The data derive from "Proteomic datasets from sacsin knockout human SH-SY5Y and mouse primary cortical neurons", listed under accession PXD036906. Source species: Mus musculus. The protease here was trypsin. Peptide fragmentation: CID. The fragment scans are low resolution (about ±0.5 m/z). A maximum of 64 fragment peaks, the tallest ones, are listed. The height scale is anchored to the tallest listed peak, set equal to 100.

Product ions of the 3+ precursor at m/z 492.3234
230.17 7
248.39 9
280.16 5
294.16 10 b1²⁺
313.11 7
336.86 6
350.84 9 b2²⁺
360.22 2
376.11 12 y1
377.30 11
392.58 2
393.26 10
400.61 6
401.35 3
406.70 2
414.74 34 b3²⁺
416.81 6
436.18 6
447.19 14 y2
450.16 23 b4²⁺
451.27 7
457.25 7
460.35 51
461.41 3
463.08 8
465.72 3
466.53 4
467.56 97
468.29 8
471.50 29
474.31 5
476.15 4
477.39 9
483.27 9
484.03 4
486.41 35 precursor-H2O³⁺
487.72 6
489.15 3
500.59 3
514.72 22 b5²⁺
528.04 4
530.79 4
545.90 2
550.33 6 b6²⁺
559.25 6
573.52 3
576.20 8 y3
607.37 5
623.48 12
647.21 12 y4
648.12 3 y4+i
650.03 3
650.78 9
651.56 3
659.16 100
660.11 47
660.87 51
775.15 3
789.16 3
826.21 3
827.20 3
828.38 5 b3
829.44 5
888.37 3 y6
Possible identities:
1. (tmt)-K(tmt)LQAEAK(tmt) (very high, 99%)
Chemical formula: C58[13C]12H122N13[15N]3O17
Matched intensity: 24%
Backbone bonds with an ion: 6 of 6
Measured neutral mass: 1473.948 Da